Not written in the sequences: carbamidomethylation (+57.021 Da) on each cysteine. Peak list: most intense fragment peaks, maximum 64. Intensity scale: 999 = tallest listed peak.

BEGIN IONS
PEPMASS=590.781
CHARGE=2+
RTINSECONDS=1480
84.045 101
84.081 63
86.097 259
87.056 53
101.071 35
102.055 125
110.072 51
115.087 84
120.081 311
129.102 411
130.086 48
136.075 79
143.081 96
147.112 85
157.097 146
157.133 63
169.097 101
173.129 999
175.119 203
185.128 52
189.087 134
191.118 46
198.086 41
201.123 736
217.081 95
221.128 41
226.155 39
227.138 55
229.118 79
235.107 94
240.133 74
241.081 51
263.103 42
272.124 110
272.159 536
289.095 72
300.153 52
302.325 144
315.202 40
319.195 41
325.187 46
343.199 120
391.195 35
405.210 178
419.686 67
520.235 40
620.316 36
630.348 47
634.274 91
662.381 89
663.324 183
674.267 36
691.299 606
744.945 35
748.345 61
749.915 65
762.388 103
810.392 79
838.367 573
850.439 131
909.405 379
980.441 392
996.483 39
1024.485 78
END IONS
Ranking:
1. SLAAFGNDTER (0.99)
Intensity explained: 68% | Backbone bonds with an ion: 8 of 10 | Order not fixed by the main ion series: S1-L2, T9-E10
Ions assigned: imm(E-H2O) = 84.05, imm(L/I) = 86.10, imm(N) = 87.06, imm(E) = 102.06, internal AA-CO = 115.09, imm(F) = 120.08, internal AA = 143.08, internal LA-CO = 157.13, a(2) = 173.13, y(1) = 175.12, internal LA = 185.13, internal DT-CO = 189.09, b(2) = 201.12, internal DT = 217.08, b(3) = 272.16, a(4) = 315.20, b(4)-H2O = 325.19, b(4) = 343.20, y(3) = 405.21, y(7)++ = 419.69, y(4) = 520.24, y(5) = 634.27, y(6)-NH3 = 674.27, y(6) = 691.30, y(7) = 838.37, y(8) = 909.41, y(9) = 980.44

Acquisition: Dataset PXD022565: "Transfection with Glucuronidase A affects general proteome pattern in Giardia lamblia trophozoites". The sample is from Giardia duodenalis assemblage B. Sample conditions: strain: WBC6; material: trophozoites; genotype: wild type (untransfected); medium: modified TYI-S-33. The protease used was trypsin. Instrument: Q Exactive HF, HCD.